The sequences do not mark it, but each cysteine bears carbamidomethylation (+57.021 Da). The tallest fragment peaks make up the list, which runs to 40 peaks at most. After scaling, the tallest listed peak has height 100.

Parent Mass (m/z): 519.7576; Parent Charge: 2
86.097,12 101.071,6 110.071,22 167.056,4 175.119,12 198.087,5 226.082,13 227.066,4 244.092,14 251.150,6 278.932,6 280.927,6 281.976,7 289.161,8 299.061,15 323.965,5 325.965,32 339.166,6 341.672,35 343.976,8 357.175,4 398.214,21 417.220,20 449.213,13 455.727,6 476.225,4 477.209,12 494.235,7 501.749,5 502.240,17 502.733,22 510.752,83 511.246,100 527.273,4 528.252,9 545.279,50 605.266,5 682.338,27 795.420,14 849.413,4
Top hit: QDLHQQNR (0.99)
Chemical formula: C41H67N17O15; Bond coverage: 7 of 7; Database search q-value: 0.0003; Precursor neutral mass: 1037.501 Da; Order not shown by the fragments: none
Annotated peaks: y1 = 175.119, y2 = 289.161, y3 = 417.220, y4 = 545.279, y5 = 682.338, y5^2+ = 341.672, y6 = 795.420, y6^2+ = 398.214, y7^2+ = 455.727, b2 = 244.092, b3 = 357.175, b4 = 494.235, y4-NH3 = 528.252, b2-H2O = 226.082, b2-NH3 = 227.066, b3-H2O = 339.166, b4-H2O = 476.225, b4-NH3 = 477.209, b5-NH3 = 605.266, a1 = 101.071, prec-H2O^2+ = 510.752, prec-NH3^2+ = 511.246, LH internal = 251.150, immonium L/I = 86.097, immonium H = 110.071

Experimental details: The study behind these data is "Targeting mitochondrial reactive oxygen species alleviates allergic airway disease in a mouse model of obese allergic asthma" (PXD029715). Species in the dataset: Bos taurus and Mus musculus. Lung lysate with NEM and DCP-Bio1; Neutravidin pull-down of sulfenylated proteins; short SDS-PAGE, in-gel trypsin digestion; EASY-nLC 1200 C18 150 min gradient; Q Exactive Plus DDA Top10 HCD. Sample conditions: material: lung tissue; extract: DCP-Bio1 pull-down of cysteine-sulfenylated proteins. Enzyme: trypsin. The instrument was Q Exactive Plus.